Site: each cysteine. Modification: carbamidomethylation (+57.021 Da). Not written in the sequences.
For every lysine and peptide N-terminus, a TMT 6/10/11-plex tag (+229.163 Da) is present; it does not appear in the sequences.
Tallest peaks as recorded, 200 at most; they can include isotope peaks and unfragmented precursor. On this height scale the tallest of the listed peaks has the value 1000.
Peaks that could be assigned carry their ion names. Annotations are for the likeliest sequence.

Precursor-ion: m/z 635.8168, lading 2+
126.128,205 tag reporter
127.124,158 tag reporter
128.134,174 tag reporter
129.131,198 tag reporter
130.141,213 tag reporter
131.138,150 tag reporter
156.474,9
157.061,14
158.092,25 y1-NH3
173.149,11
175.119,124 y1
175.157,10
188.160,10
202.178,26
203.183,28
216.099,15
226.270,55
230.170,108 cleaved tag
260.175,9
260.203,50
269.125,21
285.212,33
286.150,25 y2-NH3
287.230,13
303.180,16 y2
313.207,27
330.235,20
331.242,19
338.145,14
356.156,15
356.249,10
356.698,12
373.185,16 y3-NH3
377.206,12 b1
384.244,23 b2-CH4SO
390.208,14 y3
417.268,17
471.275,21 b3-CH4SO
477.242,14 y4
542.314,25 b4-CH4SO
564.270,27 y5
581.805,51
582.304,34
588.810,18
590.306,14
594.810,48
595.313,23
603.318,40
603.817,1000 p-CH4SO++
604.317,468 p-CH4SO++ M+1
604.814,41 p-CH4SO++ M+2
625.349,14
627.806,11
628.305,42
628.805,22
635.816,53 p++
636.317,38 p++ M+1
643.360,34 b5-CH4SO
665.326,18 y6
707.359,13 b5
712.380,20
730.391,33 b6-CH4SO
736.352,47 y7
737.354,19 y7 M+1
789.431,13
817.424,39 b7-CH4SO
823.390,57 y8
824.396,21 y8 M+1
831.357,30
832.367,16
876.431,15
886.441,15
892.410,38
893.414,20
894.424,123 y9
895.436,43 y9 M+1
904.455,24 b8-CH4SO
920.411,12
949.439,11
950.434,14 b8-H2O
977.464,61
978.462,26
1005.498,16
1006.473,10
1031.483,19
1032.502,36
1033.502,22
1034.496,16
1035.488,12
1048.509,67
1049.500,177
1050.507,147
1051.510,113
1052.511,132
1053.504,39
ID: M(ox)ASATSSSQR [0.99]
Modified residues: oxidation on M1
Molecular formula: C46[13C]4H88N15[15N]O20S
Theoretical neutral mass: 1269.6186 Da
Error: +0.3 ppm
Bond coverage: 9 of 9
Neutral mass: 1269.619 Da

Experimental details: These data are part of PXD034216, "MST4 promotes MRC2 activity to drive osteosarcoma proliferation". Derived from Homo sapiens. Cell pellets lysed in SDT buffer, FASP trypsin digestion, TMT 6-plex labelling, high-pH reverse-phase fractionation, nanoLC C18 separation, Orbitrap data-dependent top10 HCD acquisition in positive mode. Sample details: strain: SaOS-2; material: osteosarcoma cells; tmt mix: MST4 overexpression and empty vector control, three replicates each. The proteins had been digested by trypsin. Mass spectrometer: Orbitrap Fusion. Fragmentation method: HCD.